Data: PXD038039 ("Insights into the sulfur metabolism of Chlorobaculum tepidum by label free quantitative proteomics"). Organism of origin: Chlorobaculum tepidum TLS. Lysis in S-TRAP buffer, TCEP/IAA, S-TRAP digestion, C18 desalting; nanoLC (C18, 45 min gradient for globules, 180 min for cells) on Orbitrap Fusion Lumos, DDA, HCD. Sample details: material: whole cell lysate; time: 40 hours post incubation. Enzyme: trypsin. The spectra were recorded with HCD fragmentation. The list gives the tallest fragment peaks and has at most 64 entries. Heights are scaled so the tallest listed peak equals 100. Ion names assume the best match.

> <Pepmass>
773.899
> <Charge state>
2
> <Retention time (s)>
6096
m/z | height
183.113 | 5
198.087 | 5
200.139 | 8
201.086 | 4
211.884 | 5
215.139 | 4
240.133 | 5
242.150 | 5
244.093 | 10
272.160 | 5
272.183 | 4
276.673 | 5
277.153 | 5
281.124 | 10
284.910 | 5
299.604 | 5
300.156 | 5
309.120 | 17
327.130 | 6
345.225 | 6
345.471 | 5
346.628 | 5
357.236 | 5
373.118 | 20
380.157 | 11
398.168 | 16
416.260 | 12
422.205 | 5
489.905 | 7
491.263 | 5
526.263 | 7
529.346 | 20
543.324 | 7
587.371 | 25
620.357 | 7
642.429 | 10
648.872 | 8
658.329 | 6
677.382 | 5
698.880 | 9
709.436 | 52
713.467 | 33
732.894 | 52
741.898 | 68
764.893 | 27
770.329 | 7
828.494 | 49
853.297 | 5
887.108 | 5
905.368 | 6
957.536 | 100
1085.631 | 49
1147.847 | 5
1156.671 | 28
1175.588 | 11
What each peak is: y3 345.225, y4 416.260, y5 529.346, y6 642.429, y7 713.467, y7++ 357.236, y8 828.494, y9 957.536, y10 1085.631, y10++ 543.324, y11 1156.671, b3 244.093, b9 905.368, b4-CH4SO 327.130, b4-H2O 373.118, b5-CH4SO 398.168, b6-CH4SO 526.263, b8-CH4SO 770.329, parent-CH4SO++ 741.898, parent-H2O++ 764.893, int(AK) 200.139, int(AAV) 242.150, int(DAI) 300.156
Assignment: EGGM[Oxidation]AKEDAILAAVR (confident)
Modified residues: oxidation on M4; Monoisotopic mass: 1545.7821 Da; Explained intensity: 62%; Bonds covered: 10 of 14; Source protein: Glutamine synthetase (glnA, Q8KCK4); Residues: 493-507; Taxon: Chlorobaculum tepidum; Precursor neutral mass: 1545.783 Da; Peptide ends: one end was not made by the enzyme